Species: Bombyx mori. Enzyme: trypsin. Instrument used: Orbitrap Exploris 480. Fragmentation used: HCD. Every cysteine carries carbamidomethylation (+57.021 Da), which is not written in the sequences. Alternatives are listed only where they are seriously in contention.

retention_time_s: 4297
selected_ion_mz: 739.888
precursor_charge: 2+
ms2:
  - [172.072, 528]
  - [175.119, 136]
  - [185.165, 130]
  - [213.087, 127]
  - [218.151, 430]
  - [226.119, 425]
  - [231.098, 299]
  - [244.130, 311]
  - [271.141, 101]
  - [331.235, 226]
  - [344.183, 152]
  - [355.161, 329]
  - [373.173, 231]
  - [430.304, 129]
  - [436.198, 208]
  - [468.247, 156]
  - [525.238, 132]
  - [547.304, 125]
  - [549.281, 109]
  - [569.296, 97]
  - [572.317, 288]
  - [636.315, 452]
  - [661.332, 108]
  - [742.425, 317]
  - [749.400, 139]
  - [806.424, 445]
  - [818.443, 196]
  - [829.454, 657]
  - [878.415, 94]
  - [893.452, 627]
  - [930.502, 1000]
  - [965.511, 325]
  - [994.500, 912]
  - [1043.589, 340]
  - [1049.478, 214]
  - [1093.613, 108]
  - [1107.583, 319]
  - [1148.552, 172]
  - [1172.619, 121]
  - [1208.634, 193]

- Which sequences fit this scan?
  GNVDKFCVEVLAK
Reliability: confident, 99%

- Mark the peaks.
  172.072 b2+
218.151 y2+
271.141 b3+
331.235 y3+
430.304 y4+
525.238 b9++
547.304 y9++
661.332 b6+
818.443 y7+
965.511 y8+
1049.478 b9+
1093.613 y9+
1148.552 b10+
1208.634 y10+
Probably co-isolated: AATELTSGISLGGM(ox)R/2 at m/z 740.38, with y1+ 175.119, b3+ 244.130, b4+ 373.173, y4+ 436.198, y5+ 549.281, y6+ 636.315, y7+ 749.400, y8+ 806.424, y9+ 893.452, y10+ 994.500, y11+ 1107.583